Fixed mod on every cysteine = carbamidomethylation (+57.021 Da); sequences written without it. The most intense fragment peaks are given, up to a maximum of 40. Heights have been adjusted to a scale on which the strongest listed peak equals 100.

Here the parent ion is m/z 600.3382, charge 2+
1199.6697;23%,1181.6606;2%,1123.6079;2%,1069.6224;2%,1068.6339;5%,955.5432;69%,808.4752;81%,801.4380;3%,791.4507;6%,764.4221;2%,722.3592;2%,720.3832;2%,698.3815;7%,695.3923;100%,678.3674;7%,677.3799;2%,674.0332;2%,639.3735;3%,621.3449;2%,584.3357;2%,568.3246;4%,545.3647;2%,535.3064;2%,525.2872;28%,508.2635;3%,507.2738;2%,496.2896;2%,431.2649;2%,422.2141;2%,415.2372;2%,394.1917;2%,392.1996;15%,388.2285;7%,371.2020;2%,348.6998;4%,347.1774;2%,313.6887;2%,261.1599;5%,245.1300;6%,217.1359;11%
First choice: MLFLGLHNVR (confidence 99%)
Modified residues: none
Calculated mass: 1198.6645 Da
Cleavages seen: 6 of 9
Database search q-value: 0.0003
Protein: Aspartate--tRNA ligase, cytoplasmic (Dars1, Q922B2)
Protein positions: 478-487
Precursor neutral mass: 1198.662 Da
Residues whose order the peaks leave open: G5-L6, N8-R10
Ions assigned: y(6) (695.3923), y(7) (808.4752), y(8) (955.5432), y(4) (525.2872), prec (1199.6697), b(3) (392.1996), a(2) (217.1359), y(3) (388.2285), y(6)-17 (678.3674), b(2) (245.1300), y(7)-17 (791.4507), int(LF) (261.1599), y(9) (1068.6339), y(4)-17 (508.2635), int(LFLG) (431.2649), y(4)-18 (507.2738), y(5)-17 (621.3449), int(GLHN) (422.2141), y(3)-17 (371.2020)

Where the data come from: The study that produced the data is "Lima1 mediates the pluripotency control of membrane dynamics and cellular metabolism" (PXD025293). The sample derives from Mus musculus. The sample: treatment: proximity-dependent biotinylation of Lima1 interactors; extract: anti-biotin antibody enrichment of biotinylated peptides. Peptides were produced with trypsin as the protease. For these measurements the instrument was timsTOF Pro. Peaks come from MaxQuant's processed lists, in which most multiply charged fragments are given as 1+.